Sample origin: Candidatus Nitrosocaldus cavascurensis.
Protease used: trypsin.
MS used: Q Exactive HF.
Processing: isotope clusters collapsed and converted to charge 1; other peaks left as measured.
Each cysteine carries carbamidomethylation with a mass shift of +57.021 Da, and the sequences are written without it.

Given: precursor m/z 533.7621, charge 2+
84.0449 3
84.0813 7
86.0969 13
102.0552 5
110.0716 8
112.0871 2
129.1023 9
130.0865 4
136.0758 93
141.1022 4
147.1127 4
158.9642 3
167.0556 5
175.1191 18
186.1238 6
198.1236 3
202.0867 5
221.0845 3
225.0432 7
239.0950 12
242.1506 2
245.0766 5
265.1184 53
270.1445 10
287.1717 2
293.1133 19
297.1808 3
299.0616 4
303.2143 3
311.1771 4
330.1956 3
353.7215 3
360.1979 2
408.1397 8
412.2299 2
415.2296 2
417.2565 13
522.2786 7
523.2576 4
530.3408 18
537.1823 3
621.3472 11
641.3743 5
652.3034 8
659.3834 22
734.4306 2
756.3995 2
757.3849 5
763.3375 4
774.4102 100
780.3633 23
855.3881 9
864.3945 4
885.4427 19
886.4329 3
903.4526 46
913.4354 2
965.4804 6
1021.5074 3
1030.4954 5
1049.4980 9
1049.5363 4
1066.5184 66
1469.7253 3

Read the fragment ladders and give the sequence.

A neutral mass of 1065.510 Da follows from the precursor at m/z 533.7621 with charge 2+.

The y series goes from the C-terminus, and its starting value is water plus a proton (19.018):
y1 175.1191: +156.1013 = R
y2 303.2143: +128.0952 = K
y3 417.2565: +114.0422 = N
y4 530.3408: +113.0843 = L/I
y5 659.3834: +129.0426 = E
y6 774.4102: +115.0268 = D
y7 903.4526: +129.0424 = E
MH+ minus the last y ion: 163.06 = Y

We read the b series from the N-terminus, starting from a proton (1.007):
b2 293.1133: +292.1060 = possibly E + Y
b3 408.1397: +115.0264 = D
b4 537.1823: +129.0426 = E

Match = YEDEINKR, mass (calc.) = 1065.509 Da. The ladders do not distinguish L from I.

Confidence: firm
Peak assignments: 84.04 -> immonium E-H2O, 84.08 -> immonium K-NH3, 86.10 -> immonium L/I, 102.06 -> immonium E, 112.09 -> immonium R-NH3, 136.08 -> immonium Y, 175.12 -> y1+, 245.08 -> int. ED, 265.12 -> a2+, 293.11 -> b2+, 303.21 -> y2+, 330.20 -> y5++, 408.14 -> b3+, 417.26 -> y3+, 530.34 -> y4+, 537.18 -> b4+, 641.37 -> y5-H2O+, 659.38 -> y5+, 756.40 -> y6-H2O+, 757.38 -> y6-NH3+, 774.41 -> y6+, 885.44 -> y7-H2O+, 886.43 -> y7-NH3+, 903.45 -> y7+, 1066.52 -> precursor+